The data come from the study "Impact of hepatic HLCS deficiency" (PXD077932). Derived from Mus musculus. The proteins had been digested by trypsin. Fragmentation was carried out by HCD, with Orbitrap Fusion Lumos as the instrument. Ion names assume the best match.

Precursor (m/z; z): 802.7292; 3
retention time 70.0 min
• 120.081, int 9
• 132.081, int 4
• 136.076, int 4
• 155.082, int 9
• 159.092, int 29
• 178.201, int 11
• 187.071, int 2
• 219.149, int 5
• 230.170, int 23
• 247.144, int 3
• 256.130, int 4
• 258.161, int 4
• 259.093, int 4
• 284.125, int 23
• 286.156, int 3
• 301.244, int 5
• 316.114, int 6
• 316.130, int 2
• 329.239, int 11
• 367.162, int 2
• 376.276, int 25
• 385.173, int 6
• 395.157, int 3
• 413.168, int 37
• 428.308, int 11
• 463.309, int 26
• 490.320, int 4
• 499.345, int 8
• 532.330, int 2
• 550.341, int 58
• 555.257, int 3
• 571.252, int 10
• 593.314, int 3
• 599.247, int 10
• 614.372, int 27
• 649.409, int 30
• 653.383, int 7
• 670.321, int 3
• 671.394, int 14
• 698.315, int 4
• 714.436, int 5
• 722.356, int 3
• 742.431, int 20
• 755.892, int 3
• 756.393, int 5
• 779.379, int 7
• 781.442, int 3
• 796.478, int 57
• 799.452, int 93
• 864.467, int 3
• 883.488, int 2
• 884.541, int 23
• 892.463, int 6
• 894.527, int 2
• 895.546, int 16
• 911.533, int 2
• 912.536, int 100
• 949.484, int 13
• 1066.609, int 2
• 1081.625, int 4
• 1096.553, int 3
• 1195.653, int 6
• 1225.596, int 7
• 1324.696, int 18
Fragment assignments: 376.28 y1; 230.17 cleaved tag; 949.48 b7; 120.08 imm. F; 779.38 b5; 1225.60 b9; 653.38 y3; 892.46 b6; 490.32 y2; 136.08 imm. Y; 1096.55 b8; 864.47 a6; 593.31 b3; 722.36 b4; 883.49 y5-CH4SO
Likeliest peptide: (tmt)-SFEEGLGFEYAM(ox)FYNK(tmt) (confidence 90%)
PTMs: a TMT 6/10/11-plex tag on the N-terminus, oxidation on M12 and a TMT 6/10/11-plex tag on K16
Explained intensity: 14%
Cleavages seen: 10 of 15
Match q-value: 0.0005
From protein: Acyl-coenzyme A thioesterase THEM4 (Them4, Q3UUI3)
Protein's organism: Mus musculus
Measured neutral mass: 2405.166 Da
Residues whose order the peaks leave open: S1-E3, Y10-F13
Probably mixed in: (tmt)-VVADGAGLPGEEWVFVSSK(tmt)/3 at m/z 802.44, with 428.31 b2; 463.31 y2; 499.35 b3; 550.34 y3; 614.37 b4; 649.41 y4; 671.39 b5; 742.43 b6; 796.48 y5; 799.45 b7; 895.55 y6; 912.54 b8; 1066.61 b10; 1081.63 y7; 1195.65 b11; 1324.70 b12